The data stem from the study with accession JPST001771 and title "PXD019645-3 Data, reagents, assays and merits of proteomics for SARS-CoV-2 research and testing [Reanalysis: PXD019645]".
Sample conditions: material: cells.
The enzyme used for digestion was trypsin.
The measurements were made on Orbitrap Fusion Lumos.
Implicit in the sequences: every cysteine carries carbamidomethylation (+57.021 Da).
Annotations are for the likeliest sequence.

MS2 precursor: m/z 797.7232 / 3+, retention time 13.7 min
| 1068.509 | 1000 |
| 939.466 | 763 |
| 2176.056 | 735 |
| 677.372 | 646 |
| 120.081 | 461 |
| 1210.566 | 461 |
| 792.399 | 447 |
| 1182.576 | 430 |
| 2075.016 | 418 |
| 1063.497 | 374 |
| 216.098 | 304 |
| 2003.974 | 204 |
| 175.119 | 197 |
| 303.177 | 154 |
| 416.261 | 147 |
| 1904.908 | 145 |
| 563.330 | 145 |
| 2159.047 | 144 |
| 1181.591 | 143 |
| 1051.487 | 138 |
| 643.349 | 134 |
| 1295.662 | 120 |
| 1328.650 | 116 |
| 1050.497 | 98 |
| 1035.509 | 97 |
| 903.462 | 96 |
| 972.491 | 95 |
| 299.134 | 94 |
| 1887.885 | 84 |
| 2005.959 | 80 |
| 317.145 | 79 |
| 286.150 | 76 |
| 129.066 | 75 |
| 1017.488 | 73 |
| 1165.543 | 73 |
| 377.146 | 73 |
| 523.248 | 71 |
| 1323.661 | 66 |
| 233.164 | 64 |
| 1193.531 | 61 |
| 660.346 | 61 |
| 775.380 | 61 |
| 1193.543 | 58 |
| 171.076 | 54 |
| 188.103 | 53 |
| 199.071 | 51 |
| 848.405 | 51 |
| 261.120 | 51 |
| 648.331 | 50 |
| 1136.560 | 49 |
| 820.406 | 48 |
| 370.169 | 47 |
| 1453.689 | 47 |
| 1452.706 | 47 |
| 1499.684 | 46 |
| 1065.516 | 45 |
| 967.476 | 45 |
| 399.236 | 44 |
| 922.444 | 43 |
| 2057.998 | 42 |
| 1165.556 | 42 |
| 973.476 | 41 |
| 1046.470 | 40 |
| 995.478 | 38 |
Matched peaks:
y1 +R: 175.12
y2 +Q: 303.18
y3 +I: 416.26
y4 +F: 563.33
y5 +N: 677.37
y6 +D: 792.40
y7 +F: 939.47
y8 +E: 1068.51
y9 +I: 1181.59
y10 +F: 1328.65
y14: 1904.91
y15 +V: 2003.97
y16 +A: 2075.02
y17 +T: 2176.06
b2 +TN: 216.10
b3 +T: 317.15
b6 +AVR: 643.35
b8 +PY: 903.46
b9 +C: 1063.50
b10 +F: 1210.57
b11 +I: 1323.66
y2-NH3: 286.15
y3-NH3: 399.24
y5-NH3: 660.35
y6-NH3: 775.38
y7-NH3: 922.44
y8-H2O: 1050.50
y8-NH3: 1051.49
y14-NH3: 1887.89
y16-NH3: 2058.00
y17-NH3: 2159.05
y18-H2O^2: 1136.56
b2-NH3: 199.07
b3-H2O: 299.13
b4-H2O: 370.17
b9-NH3: 1046.47
b9-H2O^2: 523.25
b10-NH3: 1193.54
a2: 188.10
a9: 1035.51
a10: 1182.58
a11: 1295.66
internal-FDN: 377.15
immonium F: 120.08
Best hit: TNTAVRPYCFIEFDNFIQR - near certain
Precursor mass error: +0.0 ppm; Intensity explained: 89%; Bonds covered: 16 of 18; Order taken from the database: T1-N2, P7-Y8